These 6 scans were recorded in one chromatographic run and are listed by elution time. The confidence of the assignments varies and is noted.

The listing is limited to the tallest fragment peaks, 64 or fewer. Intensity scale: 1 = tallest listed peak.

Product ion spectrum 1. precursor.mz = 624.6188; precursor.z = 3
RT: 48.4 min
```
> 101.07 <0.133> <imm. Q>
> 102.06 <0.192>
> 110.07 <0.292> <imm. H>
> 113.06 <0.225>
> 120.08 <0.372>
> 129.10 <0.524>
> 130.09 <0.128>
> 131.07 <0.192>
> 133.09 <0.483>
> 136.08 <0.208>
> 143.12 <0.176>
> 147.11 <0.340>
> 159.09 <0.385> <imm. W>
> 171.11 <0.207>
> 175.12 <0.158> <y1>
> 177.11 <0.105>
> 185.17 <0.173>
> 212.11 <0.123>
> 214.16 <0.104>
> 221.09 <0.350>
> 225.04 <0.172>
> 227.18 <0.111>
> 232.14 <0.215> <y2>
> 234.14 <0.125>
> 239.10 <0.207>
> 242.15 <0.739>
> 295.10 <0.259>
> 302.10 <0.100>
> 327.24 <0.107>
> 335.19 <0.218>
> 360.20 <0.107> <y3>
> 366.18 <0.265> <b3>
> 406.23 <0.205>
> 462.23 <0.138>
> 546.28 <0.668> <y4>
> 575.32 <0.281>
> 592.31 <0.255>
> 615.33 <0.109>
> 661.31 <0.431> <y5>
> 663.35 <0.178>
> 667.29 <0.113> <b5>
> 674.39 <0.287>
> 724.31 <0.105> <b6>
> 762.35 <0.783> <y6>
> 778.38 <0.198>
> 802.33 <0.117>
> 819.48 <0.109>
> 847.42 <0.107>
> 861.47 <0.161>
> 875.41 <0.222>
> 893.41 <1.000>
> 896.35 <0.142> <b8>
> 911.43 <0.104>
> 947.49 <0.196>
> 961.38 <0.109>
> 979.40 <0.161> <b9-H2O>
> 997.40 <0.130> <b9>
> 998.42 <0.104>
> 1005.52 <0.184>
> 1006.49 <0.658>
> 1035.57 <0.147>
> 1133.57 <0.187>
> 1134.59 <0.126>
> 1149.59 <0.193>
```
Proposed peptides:
  LDHWDGN[+0.9840]GTLTDWQGR (90%)
Mods: deamidation on N7; Precursor mass error: +5.9 ppm; Backbone bonds with an ion: 11 of 15; Protein: Bis(5'-adenosyl)-triphosphatase (HNT2, P49775); Measured neutral mass: 1870.835 Da

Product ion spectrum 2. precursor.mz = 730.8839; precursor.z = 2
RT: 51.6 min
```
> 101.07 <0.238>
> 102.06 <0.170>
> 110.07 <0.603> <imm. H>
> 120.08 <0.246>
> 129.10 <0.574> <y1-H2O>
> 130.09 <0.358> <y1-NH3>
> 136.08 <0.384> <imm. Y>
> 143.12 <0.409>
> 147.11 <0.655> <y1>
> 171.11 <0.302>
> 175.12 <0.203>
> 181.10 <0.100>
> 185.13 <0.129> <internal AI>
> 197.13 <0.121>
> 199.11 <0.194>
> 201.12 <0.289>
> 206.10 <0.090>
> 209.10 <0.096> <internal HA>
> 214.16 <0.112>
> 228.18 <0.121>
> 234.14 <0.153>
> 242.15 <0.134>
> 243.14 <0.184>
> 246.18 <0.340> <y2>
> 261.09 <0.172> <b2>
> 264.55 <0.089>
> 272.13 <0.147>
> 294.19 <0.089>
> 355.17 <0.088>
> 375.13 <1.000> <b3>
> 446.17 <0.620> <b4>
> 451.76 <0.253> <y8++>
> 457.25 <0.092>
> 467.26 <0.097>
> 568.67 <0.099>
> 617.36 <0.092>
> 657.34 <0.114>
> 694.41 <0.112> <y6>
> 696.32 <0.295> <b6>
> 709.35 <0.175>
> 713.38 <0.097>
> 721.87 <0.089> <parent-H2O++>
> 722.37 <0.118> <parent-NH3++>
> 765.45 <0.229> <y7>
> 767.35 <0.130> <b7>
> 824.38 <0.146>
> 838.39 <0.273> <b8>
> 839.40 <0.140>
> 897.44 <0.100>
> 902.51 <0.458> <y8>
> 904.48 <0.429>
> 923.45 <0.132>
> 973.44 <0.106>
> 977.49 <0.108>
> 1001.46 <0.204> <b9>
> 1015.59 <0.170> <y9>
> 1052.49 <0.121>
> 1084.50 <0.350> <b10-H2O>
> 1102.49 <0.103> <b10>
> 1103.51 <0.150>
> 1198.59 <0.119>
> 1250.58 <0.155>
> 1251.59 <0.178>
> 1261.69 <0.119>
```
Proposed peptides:
  YN[-17.0265]NAIHAAYTIVK (55%)
  YNN[-17.0265]AIHAAYTIVK (15%)
These differ only in where the modification sits.
Measured neutral mass: 1459.753 Da

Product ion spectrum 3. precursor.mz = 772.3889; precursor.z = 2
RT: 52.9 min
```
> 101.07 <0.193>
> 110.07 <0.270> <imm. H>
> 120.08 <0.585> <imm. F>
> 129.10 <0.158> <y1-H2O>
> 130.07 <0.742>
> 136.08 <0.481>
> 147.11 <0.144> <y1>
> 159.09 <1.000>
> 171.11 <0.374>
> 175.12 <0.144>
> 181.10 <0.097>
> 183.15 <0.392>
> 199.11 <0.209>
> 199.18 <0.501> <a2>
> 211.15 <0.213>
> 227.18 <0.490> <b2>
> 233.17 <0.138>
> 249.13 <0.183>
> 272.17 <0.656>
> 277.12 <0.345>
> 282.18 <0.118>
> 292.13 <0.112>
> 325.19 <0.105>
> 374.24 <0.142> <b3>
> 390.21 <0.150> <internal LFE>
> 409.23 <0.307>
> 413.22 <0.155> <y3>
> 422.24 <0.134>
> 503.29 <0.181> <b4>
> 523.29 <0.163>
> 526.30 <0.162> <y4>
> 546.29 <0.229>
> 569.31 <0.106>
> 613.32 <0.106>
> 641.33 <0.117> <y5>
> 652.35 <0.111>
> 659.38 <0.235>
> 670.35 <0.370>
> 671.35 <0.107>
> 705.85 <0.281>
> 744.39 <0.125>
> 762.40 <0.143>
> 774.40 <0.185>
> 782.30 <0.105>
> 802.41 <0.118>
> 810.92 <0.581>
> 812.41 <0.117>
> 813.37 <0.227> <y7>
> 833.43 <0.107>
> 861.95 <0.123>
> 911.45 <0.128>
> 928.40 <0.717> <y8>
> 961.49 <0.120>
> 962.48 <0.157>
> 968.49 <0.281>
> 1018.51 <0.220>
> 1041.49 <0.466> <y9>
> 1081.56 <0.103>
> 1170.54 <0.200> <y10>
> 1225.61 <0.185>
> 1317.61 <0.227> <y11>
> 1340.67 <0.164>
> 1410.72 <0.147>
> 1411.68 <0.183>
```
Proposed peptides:
  ILFEIN[+0.9840]GDDLHEK (99%)
Mods: deamidation on N6; Precursor mass error: +4.3 ppm; Backbone bonds with an ion: 9 of 12; Protein: Large ribosomal subunit protein uL16m (MRPL16, P38064); Measured neutral mass: 1542.763 Da

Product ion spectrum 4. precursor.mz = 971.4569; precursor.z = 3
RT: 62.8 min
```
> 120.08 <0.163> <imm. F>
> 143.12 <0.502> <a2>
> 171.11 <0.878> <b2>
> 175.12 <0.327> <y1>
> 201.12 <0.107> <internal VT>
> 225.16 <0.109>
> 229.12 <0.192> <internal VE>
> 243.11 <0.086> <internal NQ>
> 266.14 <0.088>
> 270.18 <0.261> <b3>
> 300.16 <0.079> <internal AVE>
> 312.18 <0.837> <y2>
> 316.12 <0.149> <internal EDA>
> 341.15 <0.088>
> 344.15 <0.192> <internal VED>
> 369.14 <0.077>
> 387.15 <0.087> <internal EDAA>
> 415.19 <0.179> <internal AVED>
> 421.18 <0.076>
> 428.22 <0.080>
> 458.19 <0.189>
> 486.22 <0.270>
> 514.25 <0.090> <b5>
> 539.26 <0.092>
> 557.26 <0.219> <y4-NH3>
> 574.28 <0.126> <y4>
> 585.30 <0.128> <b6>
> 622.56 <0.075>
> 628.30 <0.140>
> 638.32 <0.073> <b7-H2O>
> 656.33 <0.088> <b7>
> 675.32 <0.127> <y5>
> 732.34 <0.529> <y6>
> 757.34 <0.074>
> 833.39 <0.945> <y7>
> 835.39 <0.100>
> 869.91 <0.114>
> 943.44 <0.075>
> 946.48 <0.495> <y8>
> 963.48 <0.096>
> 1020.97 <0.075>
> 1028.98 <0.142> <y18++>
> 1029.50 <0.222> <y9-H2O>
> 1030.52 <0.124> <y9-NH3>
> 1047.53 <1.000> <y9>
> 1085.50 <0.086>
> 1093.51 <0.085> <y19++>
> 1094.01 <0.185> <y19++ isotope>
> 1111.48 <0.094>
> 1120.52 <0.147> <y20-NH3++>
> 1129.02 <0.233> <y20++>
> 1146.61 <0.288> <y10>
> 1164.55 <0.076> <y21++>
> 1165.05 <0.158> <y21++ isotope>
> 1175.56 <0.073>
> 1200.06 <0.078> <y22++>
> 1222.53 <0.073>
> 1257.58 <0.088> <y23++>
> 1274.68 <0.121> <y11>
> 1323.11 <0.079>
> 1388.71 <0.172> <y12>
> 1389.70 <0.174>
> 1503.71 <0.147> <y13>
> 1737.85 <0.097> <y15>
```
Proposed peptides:
  VAVEDAAAEN[+0.9840]GFSFDNQVTITGTFDHR (60%)
  VAVEDAAAENGFSFDN[+0.9840]QVTITGTFDHR (35%)
These differ only in where the modification sits.
Protein: Dihydrolipoyllysine-residue acetyltransferase component of pyruvate dehydrogenase complex, mitochondrial (LAT1, P12695); Measured neutral mass: 2911.349 Da

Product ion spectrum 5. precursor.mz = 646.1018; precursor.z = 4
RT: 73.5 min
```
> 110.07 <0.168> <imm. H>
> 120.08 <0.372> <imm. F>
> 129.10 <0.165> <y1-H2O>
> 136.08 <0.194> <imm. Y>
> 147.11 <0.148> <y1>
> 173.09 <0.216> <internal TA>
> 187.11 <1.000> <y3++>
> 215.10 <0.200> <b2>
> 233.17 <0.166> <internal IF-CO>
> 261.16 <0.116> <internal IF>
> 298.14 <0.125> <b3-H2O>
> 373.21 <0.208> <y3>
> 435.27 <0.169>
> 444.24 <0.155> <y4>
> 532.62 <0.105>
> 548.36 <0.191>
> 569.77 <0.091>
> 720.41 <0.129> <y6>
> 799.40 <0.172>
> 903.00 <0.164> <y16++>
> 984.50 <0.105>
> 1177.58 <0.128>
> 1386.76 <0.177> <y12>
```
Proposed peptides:
  DVTAIFEPLHAPNVIDKYIAPEK as its M+1 isotope (90%)
Mods: none; Backbone bonds with an ion: 7 of 22; Protein: L-lactate dehydrogenase (cytochrome) (CYB2, P00175); Measured neutral mass: 2580.378 Da (M+1 peak)

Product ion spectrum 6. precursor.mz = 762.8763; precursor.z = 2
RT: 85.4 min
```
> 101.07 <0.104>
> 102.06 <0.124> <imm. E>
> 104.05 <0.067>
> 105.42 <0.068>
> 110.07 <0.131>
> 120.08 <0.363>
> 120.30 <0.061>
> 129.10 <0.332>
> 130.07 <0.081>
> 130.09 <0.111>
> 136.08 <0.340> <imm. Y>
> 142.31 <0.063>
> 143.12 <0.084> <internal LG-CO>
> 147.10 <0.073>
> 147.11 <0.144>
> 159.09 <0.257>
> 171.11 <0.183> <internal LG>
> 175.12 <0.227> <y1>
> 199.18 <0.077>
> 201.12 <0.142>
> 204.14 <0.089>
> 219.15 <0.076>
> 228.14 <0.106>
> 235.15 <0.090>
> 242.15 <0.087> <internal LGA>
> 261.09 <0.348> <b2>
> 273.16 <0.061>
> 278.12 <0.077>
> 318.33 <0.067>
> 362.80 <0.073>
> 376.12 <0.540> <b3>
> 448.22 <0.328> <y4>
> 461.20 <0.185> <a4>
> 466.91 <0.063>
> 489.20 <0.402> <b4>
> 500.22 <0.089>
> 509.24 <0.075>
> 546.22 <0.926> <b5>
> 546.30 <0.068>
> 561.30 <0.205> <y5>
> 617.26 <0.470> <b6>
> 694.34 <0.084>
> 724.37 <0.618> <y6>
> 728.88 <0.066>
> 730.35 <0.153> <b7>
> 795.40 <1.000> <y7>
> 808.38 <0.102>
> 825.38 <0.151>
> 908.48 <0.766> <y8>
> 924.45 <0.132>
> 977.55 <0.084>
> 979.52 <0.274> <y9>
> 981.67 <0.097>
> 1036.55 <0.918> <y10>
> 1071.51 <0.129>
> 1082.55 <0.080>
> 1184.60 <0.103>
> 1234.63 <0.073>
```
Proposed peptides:
  YN[-17.0265]DLGALAYLGSER (70%)
Measured neutral mass: 1523.738 Da

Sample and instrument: The sample was obtained from Saccharomyces cerevisiae. Proteins were digested with trypsin. Fragmented by HCD.